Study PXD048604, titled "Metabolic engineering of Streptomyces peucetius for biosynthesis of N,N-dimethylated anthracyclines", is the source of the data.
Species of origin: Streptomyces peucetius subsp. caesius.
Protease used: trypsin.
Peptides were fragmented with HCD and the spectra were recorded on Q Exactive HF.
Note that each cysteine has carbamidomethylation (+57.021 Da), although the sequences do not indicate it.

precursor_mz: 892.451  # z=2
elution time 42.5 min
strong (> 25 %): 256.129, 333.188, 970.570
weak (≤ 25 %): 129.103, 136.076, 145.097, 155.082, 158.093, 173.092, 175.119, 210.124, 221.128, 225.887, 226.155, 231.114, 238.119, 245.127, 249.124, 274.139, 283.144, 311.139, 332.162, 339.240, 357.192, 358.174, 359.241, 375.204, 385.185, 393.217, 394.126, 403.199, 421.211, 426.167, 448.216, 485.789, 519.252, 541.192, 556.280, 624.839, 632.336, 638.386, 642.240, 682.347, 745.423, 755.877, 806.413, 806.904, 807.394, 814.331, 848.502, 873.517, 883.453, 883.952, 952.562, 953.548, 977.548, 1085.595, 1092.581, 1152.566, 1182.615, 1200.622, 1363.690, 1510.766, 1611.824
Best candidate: ATTFYDDPKIIADASR (confidence 99%)
Modifications: none | Molecular formula: C79H122N20O27 | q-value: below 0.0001 | Protein's organism: Streptomyces peucetius | Neutral mass: 1782.887 Da | Order taken from the database: A1-T2, A14-S15
Fragment matches:
| m/z | ion |
|---|---|
| 175.12 | y1 |
| 333.19 | y3 |
| 448.22 | y4 |
| 519.25 | y5 |
| 632.34 | y6 |
| 745.42 | y7 |
| 873.52 | y8 |
| 970.57 | y9 |
| 485.79 | y9^2+ |
| 1085.60 | y10 |
| 1200.62 | y11 |
| 1363.69 | y12 |
| 682.35 | y12^2+ |
| 1510.77 | y13 |
| 755.88 | y13^2+ |
| 806.41 | y14^2+ |
| 173.09 | b2 |
| 274.14 | b3 |
| 421.21 | b4 |
| 814.33 | b7 |
| 1152.57 | b10 |
| 158.09 | y1-NH3 |
| 245.13 | y2-NH3 |
| 952.56 | y9-H2O |
| 953.55 | y9-NH3 |
| 1182.62 | y11-H2O |
| 155.08 | b2-H2O |
| 256.13 | b3-H2O |
| 403.20 | b4-H2O |
| 145.10 | a2 |
| 393.22 | a4 |
| 221.13 | internal-TF-CO |
| 226.16 | internal-PK |
| 231.11 | internal-TF-H2O |
| 249.12 | internal-TF |
| 283.14 | internal-FY-CO |
| 311.14 | internal-FY |
| 339.24 | internal-PKI |
| 394.13 | internal-YDD |
| 426.17 | internal-FYD |
| 541.19 | internal-FYDD |
| 638.39 | internal-PKIIAD |
| 136.08 | imm Y |